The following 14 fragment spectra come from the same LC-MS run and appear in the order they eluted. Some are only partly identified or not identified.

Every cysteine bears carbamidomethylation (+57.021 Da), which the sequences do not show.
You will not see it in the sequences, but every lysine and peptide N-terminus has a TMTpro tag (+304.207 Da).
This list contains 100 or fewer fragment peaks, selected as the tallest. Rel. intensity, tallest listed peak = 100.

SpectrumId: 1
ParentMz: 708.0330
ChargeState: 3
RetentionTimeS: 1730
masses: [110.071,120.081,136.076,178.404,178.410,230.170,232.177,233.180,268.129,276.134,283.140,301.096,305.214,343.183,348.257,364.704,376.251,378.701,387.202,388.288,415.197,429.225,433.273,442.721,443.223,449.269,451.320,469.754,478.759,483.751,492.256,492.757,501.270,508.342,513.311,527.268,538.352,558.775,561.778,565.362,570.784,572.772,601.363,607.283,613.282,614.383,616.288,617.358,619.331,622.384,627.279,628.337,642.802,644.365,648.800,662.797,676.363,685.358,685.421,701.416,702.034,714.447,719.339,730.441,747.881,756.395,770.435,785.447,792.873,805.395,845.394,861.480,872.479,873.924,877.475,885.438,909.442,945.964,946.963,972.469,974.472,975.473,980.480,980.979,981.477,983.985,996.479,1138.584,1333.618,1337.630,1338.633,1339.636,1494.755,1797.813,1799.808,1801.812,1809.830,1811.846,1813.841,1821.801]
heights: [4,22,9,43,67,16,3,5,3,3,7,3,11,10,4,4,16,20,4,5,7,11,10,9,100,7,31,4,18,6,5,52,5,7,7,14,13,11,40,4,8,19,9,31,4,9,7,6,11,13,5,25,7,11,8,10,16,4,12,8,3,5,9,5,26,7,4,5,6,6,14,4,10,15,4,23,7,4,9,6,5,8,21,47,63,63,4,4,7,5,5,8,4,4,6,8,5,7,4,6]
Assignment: not identified

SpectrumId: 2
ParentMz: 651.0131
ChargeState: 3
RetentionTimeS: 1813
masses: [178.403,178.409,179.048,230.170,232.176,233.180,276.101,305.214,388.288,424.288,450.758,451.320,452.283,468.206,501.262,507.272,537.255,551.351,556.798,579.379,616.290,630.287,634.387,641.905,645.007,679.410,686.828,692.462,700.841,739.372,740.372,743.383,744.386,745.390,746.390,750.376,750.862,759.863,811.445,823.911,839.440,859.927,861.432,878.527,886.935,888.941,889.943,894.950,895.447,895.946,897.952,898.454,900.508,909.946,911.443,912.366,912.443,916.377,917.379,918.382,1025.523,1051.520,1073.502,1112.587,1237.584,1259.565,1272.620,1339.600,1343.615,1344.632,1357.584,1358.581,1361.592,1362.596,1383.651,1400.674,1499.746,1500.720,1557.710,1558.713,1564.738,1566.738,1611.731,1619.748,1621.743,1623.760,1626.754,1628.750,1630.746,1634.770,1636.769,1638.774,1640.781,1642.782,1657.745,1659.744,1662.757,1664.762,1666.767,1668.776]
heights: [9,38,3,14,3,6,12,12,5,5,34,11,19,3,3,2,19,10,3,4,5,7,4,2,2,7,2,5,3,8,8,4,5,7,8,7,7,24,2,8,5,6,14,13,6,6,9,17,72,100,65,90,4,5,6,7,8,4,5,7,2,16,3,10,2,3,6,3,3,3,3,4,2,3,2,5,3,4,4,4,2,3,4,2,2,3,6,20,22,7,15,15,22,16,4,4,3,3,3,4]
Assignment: FVQCPDGELQK, carrying a sodium ion in place of a proton (+21.982 Da) at an undetermined site (90%)
Fragment matches: y1 at 451.32, y2 at 579.38, y3 at 692.46, y5 at 900.51, y5(2+) at 450.76, y7 at 1112.59, y7(2+) at 556.80, y8 at 1272.62, y9 at 1400.67, y9(2+) at 700.84, y10 at 1499.75, y10(2+) at 750.38, b1 at 452.28, b2 at 551.35, b3 at 679.41, b4 at 839.44, b6 at 1051.52, b8 at 1259.57, b10 at 1500.72, y9-17 at 1383.65, a1 at 424.29, a4 at 811.45, prec-18(3+) at 645.01, cleaved tag at 305.21

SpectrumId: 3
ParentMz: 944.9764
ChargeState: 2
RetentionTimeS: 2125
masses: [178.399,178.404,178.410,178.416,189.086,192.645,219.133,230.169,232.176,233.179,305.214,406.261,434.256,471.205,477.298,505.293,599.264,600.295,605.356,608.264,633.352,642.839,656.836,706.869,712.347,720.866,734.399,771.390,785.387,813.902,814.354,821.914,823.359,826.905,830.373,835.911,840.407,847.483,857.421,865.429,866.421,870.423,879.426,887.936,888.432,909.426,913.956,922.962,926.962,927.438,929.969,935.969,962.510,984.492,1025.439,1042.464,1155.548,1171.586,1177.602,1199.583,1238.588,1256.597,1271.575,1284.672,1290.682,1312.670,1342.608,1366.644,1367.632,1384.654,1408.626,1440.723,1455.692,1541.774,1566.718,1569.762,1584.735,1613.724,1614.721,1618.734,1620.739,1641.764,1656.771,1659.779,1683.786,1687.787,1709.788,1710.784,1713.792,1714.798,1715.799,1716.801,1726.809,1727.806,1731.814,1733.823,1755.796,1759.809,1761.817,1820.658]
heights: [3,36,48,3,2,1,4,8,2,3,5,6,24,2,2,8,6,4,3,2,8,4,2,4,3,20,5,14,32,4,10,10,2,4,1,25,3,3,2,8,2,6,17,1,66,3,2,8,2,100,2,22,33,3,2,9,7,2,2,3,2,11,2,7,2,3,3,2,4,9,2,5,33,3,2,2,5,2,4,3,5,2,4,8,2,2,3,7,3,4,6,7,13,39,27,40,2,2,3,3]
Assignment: EAQTLDSQIQETSI with a sodium ion in place of a proton (+21.982 Da) (unlocalised) (90%)
Fragment matches: y2 at 219.13, y4 at 471.21, y5 at 599.26, y6 at 712.35, y7 at 840.41, y8 at 927.44, y9 at 1042.46, y10 at 1155.55, y11 at 1256.60, y12 at 1384.65, y13 at 1455.69, b1 at 434.26, b2 at 505.29, b3 at 633.35, b4 at 734.40, b5 at 847.48, b6 at 962.51, b8 at 1177.60, b9 at 1290.68, b11 at 1569.76, y8-18 at 909.43, y9-17 at 1025.44, y11-18 at 1238.59, y12-18 at 1366.64, y12-17 at 1367.63, a1 at 406.26, a2 at 477.30, a3 at 605.36, a11 at 1541.77, prec-18(2+) at 935.97, cleaved tag at 305.21

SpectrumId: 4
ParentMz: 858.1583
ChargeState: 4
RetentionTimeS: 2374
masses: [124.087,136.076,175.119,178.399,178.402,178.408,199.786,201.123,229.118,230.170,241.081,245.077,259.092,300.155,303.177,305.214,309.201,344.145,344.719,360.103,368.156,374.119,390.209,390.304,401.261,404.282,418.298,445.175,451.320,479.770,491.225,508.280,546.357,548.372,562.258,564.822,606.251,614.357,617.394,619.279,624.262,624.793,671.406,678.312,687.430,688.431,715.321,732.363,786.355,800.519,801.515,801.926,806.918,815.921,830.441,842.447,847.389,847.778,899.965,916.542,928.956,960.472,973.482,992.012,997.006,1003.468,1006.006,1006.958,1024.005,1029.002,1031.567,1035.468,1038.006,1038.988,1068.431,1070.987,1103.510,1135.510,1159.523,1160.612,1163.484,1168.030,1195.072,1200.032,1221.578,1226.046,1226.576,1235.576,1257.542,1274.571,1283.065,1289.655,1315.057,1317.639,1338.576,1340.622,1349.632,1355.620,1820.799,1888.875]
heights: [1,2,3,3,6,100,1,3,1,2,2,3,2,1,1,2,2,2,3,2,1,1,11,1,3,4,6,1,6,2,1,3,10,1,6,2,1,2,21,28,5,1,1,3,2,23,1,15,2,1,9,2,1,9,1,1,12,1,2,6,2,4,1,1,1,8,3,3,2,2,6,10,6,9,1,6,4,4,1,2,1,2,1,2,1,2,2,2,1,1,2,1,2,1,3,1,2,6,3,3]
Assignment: LQAALDDEEAGGRPAM(ox)EPGN(-nh3)GSLDLGGDSAGR (70%); alternatively none of these (30%)
Fragment matches: y1 at 175.12, y3 at 303.18, y4 at 390.21, y6 at 562.26, y7 at 619.28, y8 at 732.36, y9 at 847.39, y10 at 960.47, y15 at 1355.62, y15(2+) at 678.31, y21(2+) at 1006.96, y22(2+) at 1035.47, y23(2+) at 1070.99, y24(2+) at 1135.51, y25(2+) at 1200.03, y26(2+) at 1257.54, y27(2+) at 1315.06, b1 at 418.30, b2 at 546.36, b3 at 617.39, b4 at 688.43, b5 at 801.52, b6 at 916.54, b7 at 1031.57, b8 at 1160.61, b9 at 1289.66, b13(2+) at 815.92, b15(2+) at 899.97, b16(2+) at 973.48, b17(2+) at 1038.01, b22(2+) at 1235.58, b24(2+) at 1349.63, y22-64(2+) at 1003.47, y23-64(2+) at 1038.99, y24-64(2+) at 1103.51, y25-64(2+) at 1168.03, y27-64(2+) at 1283.07, b4-17 at 671.41, b13-18(2+) at 806.92, b17-18(2+) at 1029.00, b22-18(2+) at 1226.58, b24-18(2+) at 1340.62, a1 at 390.30, int SL at 201.12, int LD at 229.12, int EE-18 at 241.08, int DE at 245.08, int EE at 259.09, int ALD at 300.16, int LDD at 344.15, int DDE at 360.10, int DEE at 374.12, int PAM(ox)E at 445.18, cleaved tag at 305.21

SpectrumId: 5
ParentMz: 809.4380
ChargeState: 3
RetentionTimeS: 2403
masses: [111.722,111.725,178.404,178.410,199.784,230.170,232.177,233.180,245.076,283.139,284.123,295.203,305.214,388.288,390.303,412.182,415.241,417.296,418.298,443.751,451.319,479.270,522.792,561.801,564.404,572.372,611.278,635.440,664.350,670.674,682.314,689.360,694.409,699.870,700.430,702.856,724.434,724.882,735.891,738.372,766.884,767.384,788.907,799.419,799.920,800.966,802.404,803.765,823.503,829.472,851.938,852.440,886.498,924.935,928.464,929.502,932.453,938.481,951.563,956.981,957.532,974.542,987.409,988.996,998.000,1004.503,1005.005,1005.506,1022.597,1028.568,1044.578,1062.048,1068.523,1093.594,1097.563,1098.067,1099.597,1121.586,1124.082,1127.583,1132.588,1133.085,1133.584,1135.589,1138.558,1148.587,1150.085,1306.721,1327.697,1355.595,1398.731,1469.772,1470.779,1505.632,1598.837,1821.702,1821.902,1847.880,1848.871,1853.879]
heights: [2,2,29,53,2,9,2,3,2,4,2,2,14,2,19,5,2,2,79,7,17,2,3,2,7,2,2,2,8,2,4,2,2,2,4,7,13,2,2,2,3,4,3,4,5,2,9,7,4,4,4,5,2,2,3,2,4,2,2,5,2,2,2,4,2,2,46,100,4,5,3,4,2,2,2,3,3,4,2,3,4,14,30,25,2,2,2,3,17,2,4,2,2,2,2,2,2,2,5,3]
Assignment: LPGQEGAAAPGEAGAVCLK plus a sodium ion in place of a proton (+21.982 Da), site not determined (90%)
Fragment matches: y1 at 451.32, y2 at 564.40, y3 at 724.43, y4 at 823.50, y6 at 951.56, y7 at 1022.60, y10 at 1327.70, y10(2+) at 664.35, y11 at 1398.73, y11(2+) at 699.87, y12 at 1469.77, y14(2+) at 799.42, y18(2+) at 1005.01, b1 at 418.30, b3 at 572.37, b4 at 700.43, b5 at 829.47, b6 at 886.50, b7 at 957.53, b8 at 1028.57, b9 at 1099.60, a1 at 390.30, prec-17(3+) at 803.77, int PGQ at 283.14, int PGQE at 412.18, cleaved tag at 305.21, y14(2+)+i at 799.92, y18(2+)+i at 1005.51, y12+i at 1470.78

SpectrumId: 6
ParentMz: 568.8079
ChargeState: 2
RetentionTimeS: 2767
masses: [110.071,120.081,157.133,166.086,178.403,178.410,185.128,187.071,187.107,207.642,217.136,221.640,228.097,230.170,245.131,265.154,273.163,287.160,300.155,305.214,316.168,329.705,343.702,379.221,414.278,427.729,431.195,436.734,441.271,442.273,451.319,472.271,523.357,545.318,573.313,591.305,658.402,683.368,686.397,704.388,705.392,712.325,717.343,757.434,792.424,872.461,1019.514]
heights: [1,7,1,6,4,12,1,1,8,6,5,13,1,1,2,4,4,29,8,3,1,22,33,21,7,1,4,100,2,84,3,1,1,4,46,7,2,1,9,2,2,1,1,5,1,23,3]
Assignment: HMLADVF (99%)
PTMs: only the fixed ones; Precursor error: -0.7 ppm; Residues whose order the peaks leave open: none
Fragment matches: y1 at 166.09, y2 at 265.15, b1 at 442.27, b2 at 573.31, b3 at 686.40, b4 at 757.43, b4(2+) at 379.22, b5 at 872.46, b5(2+) at 436.73, b5-18(2+) at 427.73, a1 at 414.28, a2 at 545.32, a3 at 658.40, int LA-28 at 157.13, int LA at 185.13, int AD at 187.07, int ML-28 at 217.14, int ML at 245.13, int LAD at 300.16, int MLA at 316.17, int MLAD at 431.20, Imm-H at 110.07, Imm-F at 120.08, cleaved tag at 305.21

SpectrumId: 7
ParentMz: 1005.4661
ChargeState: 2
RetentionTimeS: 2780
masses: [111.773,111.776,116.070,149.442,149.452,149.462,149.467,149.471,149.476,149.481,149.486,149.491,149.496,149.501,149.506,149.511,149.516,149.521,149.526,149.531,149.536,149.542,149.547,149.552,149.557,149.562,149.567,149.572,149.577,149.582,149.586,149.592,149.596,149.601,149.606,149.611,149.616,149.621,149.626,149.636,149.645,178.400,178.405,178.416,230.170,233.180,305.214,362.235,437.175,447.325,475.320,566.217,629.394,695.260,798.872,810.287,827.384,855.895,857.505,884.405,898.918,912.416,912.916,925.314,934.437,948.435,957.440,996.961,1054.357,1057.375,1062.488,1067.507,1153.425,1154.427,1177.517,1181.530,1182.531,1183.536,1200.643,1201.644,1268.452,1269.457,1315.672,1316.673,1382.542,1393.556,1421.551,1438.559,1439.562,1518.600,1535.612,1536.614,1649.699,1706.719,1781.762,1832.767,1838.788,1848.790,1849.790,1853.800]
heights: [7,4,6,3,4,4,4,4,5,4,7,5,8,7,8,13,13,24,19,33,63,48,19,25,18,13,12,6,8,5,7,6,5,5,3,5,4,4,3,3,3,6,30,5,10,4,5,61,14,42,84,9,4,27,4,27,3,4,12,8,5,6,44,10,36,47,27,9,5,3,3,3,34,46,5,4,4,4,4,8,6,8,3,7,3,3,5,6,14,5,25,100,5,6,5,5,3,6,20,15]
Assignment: GIPGLDVEDDEEGGGGAP + a sodium ion in place of a proton (+21.982 Da) (site open) (90%)
Fragment matches: y1 at 116.07, y7 at 566.22, y8 at 695.26, y9 at 810.29, y10 at 925.31, y11 at 1054.36, y12 at 1153.43, y13 at 1268.45, y15 at 1438.56, y16 at 1535.61, b1 at 362.24, b2 at 475.32, b4 at 629.39, b6 at 857.51, b9 at 1200.64, b10 at 1315.67, a2 at 447.33, cleaved tag at 305.21, y12+i at 1154.43, y13+i at 1269.46

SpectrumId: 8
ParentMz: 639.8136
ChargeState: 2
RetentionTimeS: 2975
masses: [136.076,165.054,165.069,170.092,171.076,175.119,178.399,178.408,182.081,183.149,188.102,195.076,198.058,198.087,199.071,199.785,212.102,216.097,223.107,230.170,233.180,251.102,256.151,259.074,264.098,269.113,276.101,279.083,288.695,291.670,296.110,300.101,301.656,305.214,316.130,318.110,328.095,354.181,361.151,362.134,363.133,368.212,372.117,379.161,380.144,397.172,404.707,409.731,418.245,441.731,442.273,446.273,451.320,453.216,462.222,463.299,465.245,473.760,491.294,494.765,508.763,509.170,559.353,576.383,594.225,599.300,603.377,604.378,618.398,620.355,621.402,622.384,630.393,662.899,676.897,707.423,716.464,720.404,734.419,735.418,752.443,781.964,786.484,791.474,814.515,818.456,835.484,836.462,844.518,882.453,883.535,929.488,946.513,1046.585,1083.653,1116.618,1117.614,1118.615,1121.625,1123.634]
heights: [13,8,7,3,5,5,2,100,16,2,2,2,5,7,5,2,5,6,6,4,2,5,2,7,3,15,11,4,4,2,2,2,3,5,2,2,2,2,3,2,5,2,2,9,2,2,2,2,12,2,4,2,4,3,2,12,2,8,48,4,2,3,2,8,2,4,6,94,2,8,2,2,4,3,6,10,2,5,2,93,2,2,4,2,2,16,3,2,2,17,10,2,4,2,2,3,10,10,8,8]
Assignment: WLMM(ox)QSY (99%)
PTMs: oxidation on M4; Precursor error: +1.4 ppm; Residues whose order the peaks leave open: none
Fragment matches: y1 at 182.08, y2 at 269.11, y3 at 397.17, b1 at 491.29, b2 at 604.38, b3 at 735.42, b4 at 882.45, y2-18 at 251.10, y3-18 at 379.16, y3-17 at 380.14, b4-64 at 818.46, b5-64 at 946.51, a1 at 463.30, a2 at 576.38, a3 at 707.42, int QS-28 at 188.10, int QS-18 at 198.09, int QS at 216.10, int M(ox)Q at 276.10, int MM(ox) at 279.08, int M(ox)QS at 363.13, Imm-Y at 136.08, cleaved tag at 305.21

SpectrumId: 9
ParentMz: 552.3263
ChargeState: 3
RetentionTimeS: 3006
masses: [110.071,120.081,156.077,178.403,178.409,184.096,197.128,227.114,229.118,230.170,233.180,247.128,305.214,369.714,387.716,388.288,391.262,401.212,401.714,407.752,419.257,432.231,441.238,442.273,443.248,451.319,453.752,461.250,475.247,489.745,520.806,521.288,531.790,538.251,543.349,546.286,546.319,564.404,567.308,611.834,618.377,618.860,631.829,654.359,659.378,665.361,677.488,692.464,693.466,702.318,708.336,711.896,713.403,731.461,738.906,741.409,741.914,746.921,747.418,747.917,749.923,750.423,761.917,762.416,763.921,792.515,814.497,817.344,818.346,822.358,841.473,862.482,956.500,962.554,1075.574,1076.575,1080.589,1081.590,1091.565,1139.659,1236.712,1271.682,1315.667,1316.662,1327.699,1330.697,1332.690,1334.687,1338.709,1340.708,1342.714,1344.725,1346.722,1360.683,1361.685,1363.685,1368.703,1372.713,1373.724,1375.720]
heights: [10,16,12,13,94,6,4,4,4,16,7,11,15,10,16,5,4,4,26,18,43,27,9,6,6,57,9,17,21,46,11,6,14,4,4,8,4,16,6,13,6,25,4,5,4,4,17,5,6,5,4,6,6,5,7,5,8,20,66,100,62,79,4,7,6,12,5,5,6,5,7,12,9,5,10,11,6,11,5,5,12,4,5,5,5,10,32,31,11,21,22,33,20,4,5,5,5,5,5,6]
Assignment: NPPIDDLIK plus a sodium ion in place of a proton (+21.982 Da), site not determined (90%)
Fragment matches: y1 at 451.32, y2 at 564.40, y3 at 677.49, y4 at 814.50, y4(2+) at 407.75, y7 at 1139.66, y8 at 1236.71, y8(2+) at 618.86, b1 at 419.26, b5 at 841.47, b7 at 1091.57, a1 at 391.26, prec-18(3+) at 546.32, cleaved tag at 305.21

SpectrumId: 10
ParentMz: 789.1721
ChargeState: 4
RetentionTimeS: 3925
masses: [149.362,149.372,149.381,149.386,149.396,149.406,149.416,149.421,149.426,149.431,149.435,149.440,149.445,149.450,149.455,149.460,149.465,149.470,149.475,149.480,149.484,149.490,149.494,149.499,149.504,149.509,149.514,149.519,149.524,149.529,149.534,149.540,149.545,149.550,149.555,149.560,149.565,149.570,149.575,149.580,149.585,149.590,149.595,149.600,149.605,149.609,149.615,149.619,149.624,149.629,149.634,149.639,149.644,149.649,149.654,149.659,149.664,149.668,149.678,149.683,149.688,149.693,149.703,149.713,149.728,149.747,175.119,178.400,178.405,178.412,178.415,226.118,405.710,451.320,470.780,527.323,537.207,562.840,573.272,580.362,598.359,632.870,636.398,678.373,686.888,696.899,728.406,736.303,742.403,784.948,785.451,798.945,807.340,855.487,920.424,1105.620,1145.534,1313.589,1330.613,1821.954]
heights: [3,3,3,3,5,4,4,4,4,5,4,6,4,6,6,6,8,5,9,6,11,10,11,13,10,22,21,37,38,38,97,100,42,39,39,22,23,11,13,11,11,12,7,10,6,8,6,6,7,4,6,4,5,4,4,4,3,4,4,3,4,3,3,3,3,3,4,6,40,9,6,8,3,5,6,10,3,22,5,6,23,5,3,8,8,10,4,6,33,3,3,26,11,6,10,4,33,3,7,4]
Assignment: TVLHANLAACQLLLGQPQLAAQSCDR via the M+1 peak (99%)
PTMs: only the fixed ones; Residues whose order the peaks leave open: T1-N6, G15-Q16, P17-Q18, A21-Q22, S23-D25
Fragment matches: y1 at 175.12, y4 at 537.21, y6 at 736.30, y7 at 807.34, y8 at 920.42, y10 at 1145.53, y10(2+) at 573.27, y12 at 1330.61, b6(2+) at 470.78, b7(2+) at 527.32, b8(2+) at 562.84, b9(2+) at 598.36, b10(2+) at 678.37, b11(2+) at 742.40, b12(2+) at 798.95, b13(2+) at 855.49, y12-17 at 1313.59

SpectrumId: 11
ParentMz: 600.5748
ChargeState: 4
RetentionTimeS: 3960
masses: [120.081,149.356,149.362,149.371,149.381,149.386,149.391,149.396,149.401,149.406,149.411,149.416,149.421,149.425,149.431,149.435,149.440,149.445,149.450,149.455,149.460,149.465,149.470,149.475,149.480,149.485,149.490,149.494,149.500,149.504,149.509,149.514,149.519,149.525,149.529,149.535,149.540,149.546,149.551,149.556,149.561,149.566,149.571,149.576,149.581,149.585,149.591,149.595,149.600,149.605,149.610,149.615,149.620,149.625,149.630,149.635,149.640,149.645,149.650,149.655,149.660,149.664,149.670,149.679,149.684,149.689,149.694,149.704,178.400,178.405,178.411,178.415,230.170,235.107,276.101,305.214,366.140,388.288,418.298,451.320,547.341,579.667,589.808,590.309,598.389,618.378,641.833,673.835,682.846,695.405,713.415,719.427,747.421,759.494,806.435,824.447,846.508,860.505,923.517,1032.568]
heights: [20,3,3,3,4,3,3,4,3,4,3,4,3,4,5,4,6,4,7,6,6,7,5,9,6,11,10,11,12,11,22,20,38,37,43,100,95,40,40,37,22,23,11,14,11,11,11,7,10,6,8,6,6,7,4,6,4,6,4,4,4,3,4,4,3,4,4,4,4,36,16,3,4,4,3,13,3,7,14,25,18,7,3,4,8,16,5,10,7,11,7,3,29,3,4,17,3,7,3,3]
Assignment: LEAELGNM(ox)QGLVE(-h2o)DFK (30%); alternatively LEAELGNM(ox)QGLVED(-h2o)FK (10%); alternatively none of these (60%)
These differ only in where the modification sits.
Fragment matches, taking the likeliest candidate: y1 at 451.32, y2 at 598.39, y3 at 713.42, y4 at 824.45, y5 at 923.52, b1 at 418.30, b2 at 547.34, b3 at 618.38, b4 at 747.42, b5 at 860.51, y3-18 at 695.41, y4-18 at 806.44, a4 at 719.43, Imm-F at 120.08, cleaved tag at 305.21

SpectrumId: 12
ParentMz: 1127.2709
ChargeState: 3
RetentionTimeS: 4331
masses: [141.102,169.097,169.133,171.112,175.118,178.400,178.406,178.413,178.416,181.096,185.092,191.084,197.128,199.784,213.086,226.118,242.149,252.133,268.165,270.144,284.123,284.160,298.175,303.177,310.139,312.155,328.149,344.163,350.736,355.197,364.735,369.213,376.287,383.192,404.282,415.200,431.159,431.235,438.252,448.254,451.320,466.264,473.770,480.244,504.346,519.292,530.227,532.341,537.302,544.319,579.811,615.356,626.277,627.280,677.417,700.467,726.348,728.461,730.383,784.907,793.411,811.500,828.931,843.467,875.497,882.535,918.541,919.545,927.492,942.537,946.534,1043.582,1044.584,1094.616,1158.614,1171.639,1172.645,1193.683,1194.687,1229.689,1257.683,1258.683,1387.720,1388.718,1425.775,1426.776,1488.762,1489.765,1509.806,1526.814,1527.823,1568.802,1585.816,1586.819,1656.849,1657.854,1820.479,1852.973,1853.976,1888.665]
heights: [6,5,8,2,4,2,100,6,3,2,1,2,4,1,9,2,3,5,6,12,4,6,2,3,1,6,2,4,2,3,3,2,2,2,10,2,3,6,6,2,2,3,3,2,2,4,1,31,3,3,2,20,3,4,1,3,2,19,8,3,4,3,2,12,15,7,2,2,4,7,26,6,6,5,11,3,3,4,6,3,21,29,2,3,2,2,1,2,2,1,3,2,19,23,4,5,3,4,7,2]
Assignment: VQPVM(ox)APDVPATPVAPTESQTVLDALQQR via the M+1 peak (99%)
PTMs: oxidation on M5; Residues whose order the peaks leave open: P3-V4, P10-A11, P13-V14, Q20-T21
Fragment matches: y1 at 175.12, y2 at 303.18, y3 at 431.24, y4 at 544.32, y5 at 615.36, y6 at 730.38, y7 at 843.47, y8 at 942.54, y10 at 1171.64, y11 at 1258.68, y12 at 1387.72, y13 at 1488.76, y14 at 1585.82, y14(2+) at 793.41, y15 at 1656.85, y15(2+) at 828.93, y17 at 1852.97, b1 at 404.28, b2 at 532.34, b4 at 728.46, b5 at 875.50, b6 at 946.53, b7 at 1043.58, b8 at 1158.61, b9 at 1257.68, b11 at 1425.78, b12 at 1526.81, y14-17 at 1568.80, b5-64 at 811.50, b6-64 at 882.54, b8-64 at 1094.62, b9-64 at 1193.68, a1 at 376.29, a2 at 504.35, a4 at 700.47, a6 at 918.54, a9 at 1229.69, int AP-28 at 141.10, int AP at 169.10, int PV-28 at 169.13, int VA at 171.11, int PD-28 at 185.09, int PV at 197.13, int PD at 213.09, int QP at 226.12, int LQ at 242.15, int PAT-18 at 252.13, int VPA at 268.17, int PAT at 270.14, int APD at 284.12, int TPV at 298.18, int PTE-18 at 310.14, int PDV at 312.16, int PTE at 328.15, int PVM(ox) at 344.16, int VPAT at 369.21, int APDV at 383.19, int PVM(ox)A at 415.20, int M(ox)APD at 431.16, int PATPV at 466.26, int PDVPA at 480.24, int PATPVA at 537.30, int PVM(ox)APD at 627.28, a6+i at 919.55, b7+i at 1044.58, y10+i at 1172.65, b9-64+i at 1194.69, y12+i at 1388.72, b11+i at 1426.78, y13+i at 1489.77, b12+i at 1527.82, y14+i at 1586.82, y15+i at 1657.85, y17+i at 1853.98

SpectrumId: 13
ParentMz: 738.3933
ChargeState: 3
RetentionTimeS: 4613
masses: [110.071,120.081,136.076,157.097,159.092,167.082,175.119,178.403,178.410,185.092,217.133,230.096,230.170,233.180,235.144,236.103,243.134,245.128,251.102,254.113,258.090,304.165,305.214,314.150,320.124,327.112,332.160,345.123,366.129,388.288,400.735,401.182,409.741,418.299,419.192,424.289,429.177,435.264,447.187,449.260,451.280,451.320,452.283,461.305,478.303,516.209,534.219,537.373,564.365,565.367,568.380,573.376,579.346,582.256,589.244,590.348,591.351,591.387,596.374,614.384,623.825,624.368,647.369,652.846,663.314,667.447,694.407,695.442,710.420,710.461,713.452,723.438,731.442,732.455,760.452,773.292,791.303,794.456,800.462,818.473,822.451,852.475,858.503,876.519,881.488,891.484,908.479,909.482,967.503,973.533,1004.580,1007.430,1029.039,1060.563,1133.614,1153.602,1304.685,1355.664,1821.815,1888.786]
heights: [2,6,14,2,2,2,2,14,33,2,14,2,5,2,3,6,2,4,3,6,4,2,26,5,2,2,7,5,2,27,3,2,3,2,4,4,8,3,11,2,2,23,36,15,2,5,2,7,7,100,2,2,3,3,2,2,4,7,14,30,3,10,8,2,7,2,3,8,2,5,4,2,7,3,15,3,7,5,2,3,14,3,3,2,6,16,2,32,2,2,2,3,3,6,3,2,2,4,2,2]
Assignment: FIPCSPFSD(-h2o)YVYK (60%); alternatively FIPCSPFS(-h2o)DYVYK (15%); alternatively none of these (25%)
These differ only in where the modification sits.
Fragment matches, taking the likeliest candidate: y1 at 451.32, y2 at 614.38, y3 at 713.45, y4 at 876.52, y5 at 973.53, y6 at 1060.56, y8 at 1304.69, y8(2+) at 652.85, b1 at 452.28, b2 at 565.37, b4 at 822.45, b5 at 909.48, b7 at 1153.60, y2-18 at 596.37, y3-18 at 695.44, y4-18 at 858.50, a1 at 424.29, a2 at 537.37, a4 at 794.46, a5 at 881.49, int SP-28 at 157.10, int SP-18 at 167.08, int SP at 185.09, int PF-28 at 217.13, int PC-28 at 230.10, int PF at 245.13, int PC at 258.09, int SPF-18 at 314.15, int PCS-18 at 327.11, int SPF at 332.16, int PCS at 345.12, int SPFS at 419.19, int PFSD(-h2o) at 429.18, int SD(-h2o)YV at 447.19, int PCSPF at 589.24, Imm-F at 120.08, Imm-Y at 136.08, cleaved tag at 305.21

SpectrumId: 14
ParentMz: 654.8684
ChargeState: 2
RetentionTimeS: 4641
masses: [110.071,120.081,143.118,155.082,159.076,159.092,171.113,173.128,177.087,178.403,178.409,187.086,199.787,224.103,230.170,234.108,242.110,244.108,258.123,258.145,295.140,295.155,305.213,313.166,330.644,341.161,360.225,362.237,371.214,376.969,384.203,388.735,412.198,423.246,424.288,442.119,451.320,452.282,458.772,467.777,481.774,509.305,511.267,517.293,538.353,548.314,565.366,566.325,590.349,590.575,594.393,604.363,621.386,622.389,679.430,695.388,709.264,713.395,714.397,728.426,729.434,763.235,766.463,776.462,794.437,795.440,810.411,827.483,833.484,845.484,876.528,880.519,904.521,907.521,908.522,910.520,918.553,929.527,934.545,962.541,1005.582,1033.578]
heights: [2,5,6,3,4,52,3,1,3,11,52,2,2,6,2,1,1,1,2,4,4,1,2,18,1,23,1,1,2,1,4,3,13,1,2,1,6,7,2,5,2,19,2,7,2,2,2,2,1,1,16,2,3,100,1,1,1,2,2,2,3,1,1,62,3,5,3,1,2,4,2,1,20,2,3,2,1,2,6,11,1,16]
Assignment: FGLPGWAVAS (99%)
PTMs: only the fixed ones; Precursor error: +1.8 ppm; Residues whose order the peaks leave open: P4-G5, A9-S10
Fragment matches: y2 at 177.09, b1 at 452.28, b2 at 509.31, b3 at 622.39, b5 at 776.46, b6 at 962.54, b7 at 1033.58, y2-18 at 159.08, y3-18 at 258.15, a1 at 424.29, a3 at 594.39, a6 at 934.55, a7 at 1005.58, int GL-28 at 143.12, int PG at 155.08, int GL at 171.11, int GW at 244.11, int WA at 258.12, int PGW at 341.16, int PGWA at 412.20, int PGWAV at 511.27, Imm-F at 120.08, Imm-W at 159.09, cleaved tag at 305.21

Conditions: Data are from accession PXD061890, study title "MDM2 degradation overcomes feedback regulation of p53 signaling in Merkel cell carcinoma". Source species: Homo sapiens. The study tests whether degrading MDM2 (KTX-049, KT-253) activates p53 more potently than inhibiting it (DS-3032) in Merkel cell carcinoma. In this dataset, virus-positive MCC cell lines MKL-1 and WaGa were treated in triplicate with DMSO, KTX-049 or DS-3032 for 1 or 24 h. Their proteomes were profiled by TMT multiplexing, with each run being one fraction of a cell-line plex. Protein digestion was performed with trypsin. Which instrument and fragmentation? Orbitrap Fusion Lumos and HCD.